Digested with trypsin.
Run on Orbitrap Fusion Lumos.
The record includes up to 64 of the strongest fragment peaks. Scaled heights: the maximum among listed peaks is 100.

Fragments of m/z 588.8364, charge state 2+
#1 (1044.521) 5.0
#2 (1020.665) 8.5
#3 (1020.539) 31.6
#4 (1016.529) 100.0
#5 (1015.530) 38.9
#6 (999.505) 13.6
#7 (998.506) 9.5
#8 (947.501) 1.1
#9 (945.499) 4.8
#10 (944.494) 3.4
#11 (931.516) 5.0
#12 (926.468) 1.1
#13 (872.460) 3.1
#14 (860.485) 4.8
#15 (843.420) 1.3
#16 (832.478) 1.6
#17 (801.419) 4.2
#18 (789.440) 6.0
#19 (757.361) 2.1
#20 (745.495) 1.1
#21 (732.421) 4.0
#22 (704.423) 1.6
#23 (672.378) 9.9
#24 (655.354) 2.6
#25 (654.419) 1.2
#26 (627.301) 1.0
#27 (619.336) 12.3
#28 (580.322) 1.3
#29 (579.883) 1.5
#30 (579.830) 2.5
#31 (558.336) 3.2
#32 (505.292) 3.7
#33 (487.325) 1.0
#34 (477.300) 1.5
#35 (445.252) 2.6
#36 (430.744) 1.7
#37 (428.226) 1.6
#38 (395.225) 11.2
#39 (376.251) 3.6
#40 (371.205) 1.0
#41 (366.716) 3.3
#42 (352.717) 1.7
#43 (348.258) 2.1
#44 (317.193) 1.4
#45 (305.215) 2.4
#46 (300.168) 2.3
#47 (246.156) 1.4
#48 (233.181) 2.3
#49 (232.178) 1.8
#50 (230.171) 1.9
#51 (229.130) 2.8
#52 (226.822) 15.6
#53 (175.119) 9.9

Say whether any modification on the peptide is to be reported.
Yes. Present: a TMTpro tag on the N-terminus.

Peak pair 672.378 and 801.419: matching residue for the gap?
The gap equals 129.041 and corresponds to glutamate (E), which has a residue mass of 129.043.

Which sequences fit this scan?
[TMTpro]-AENIGAAAR
Chance of being right: 99%

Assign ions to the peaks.
619.34 is b3; 672.38 is y7; 175.12 is y1; 789.44 is b5; 931.52 is b7; 860.49 is b6; 801.42 is y8; 732.42 is b4; 505.29 is b2; 376.25 is b1; 558.34 is y6; 229.13 is y2-NH3; 445.25 is y5; 655.35 is y7-NH3; 579.83 is parent-H2O++; 305.22 is tag ion; 300.17 is y3-NH3; 348.26 is a1; 704.42 is a4; 832.48 is a6; 428.23 is y5-NH3; 477.30 is a2; 246.16 is y2; 317.19 is y3; 580.32 is parent-NH3++; 371.21 is y4-NH3

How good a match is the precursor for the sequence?
Theory gives m/z 588.8364; the error is then -0.1 ppm.

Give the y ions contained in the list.
y1, y2, y3, y5, y6, y7 and y8.